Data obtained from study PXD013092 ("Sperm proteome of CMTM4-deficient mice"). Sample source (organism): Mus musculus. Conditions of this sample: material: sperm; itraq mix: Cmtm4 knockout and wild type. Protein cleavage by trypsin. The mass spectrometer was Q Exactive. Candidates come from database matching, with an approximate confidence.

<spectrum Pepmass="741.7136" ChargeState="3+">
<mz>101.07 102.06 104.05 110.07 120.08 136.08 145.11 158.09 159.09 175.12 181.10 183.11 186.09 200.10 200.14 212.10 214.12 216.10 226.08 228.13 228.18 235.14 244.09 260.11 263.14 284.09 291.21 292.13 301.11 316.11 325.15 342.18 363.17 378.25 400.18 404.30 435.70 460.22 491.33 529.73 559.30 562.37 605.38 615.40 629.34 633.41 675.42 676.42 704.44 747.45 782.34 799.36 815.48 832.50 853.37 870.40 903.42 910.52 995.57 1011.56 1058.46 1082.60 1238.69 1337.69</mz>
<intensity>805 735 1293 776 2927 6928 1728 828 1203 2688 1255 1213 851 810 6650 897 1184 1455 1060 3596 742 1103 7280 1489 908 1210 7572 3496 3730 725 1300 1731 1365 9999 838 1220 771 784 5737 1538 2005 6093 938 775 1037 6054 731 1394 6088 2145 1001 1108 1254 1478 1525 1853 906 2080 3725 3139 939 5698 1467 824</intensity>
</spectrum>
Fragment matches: y1 at 291.21; y2 at 378.25; y3 at 491.33; y4 at 562.37; y5 at 633.41; y6 at 704.44; y7 at 832.50; y8 at 995.57; b2 at 228.13; b3 at 342.18; b8 at 799.36; b9 at 870.40; b11 at 1058.46; y5-18 at 615.40; y7-17 at 815.48; b3-17 at 325.15; b8-17 at 782.34; b9-17 at 853.37; a2 at 200.14; int NA-28 at 158.09; int NA at 186.09; int QA at 200.10; int AAA at 214.12; int VY-28 at 235.14; int AMG at 260.11; int VY at 263.14; int YQ at 292.13; int NAD at 301.11; int ADE at 316.11; int YQA at 363.17; imm. Q at 101.07; imm. E at 102.06; imm. M at 104.05; imm. Y at 136.08; whole tag at 145.11
Top hit: NINADEAAAMGAVYQAAALSK[+144.1021] (confidence 0.99)
Molecular formula: C92[13C]3H155N26[15N]O32S
Mass error: +3.0 ppm
Share of listed intensity explained: 66%
Organism: Mus musculus
Order not fixed by the main ion series: N1-I2, A4-A8, M10-G11, A12-V13